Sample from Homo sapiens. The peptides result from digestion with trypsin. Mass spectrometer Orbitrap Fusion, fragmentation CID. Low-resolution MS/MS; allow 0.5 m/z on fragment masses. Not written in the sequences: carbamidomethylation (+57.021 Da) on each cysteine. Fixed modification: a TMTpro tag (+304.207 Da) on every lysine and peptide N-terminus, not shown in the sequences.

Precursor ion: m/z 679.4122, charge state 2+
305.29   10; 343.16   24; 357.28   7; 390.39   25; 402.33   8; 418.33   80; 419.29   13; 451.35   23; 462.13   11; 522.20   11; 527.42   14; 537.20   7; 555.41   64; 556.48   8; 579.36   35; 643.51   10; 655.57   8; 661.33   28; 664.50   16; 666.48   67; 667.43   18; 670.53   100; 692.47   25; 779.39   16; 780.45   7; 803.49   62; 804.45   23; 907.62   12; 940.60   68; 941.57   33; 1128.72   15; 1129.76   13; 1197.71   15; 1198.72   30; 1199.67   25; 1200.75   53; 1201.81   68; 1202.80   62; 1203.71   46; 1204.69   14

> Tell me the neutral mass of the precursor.
From (m/z − 1.00728) × 2 we get 1356.810 Da.

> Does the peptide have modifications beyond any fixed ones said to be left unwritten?
No reportable modification.

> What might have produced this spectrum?
IHHSGAK
P(correct): 0.99

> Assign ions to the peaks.
- a1+ or b4++, 390.39
- y5++, 402.33
- b1+, 418.33
- b1+ isotope, 419.29
- y1+, 451.35
- a2+, 527.42
- b2-H2O+, 537.20
- b2+, 555.41
- b2+ isotope, 556.48
- y3+, 579.36
- a3+, 664.50
- y4+, 666.48
- y4+ isotope, 667.43
- precursor-H2O++, 670.53
- b3+, 692.47
- b4+, 779.39
- b4+ isotope, 780.45
- y5+, 803.49
- y5+ isotope, 804.45
- b6+, 907.62
- y6+, 940.60
- y6+ isotope, 941.57

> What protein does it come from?
T-complex protein 1 subunit eta (CCT7, Q99832), residues 281 to 287.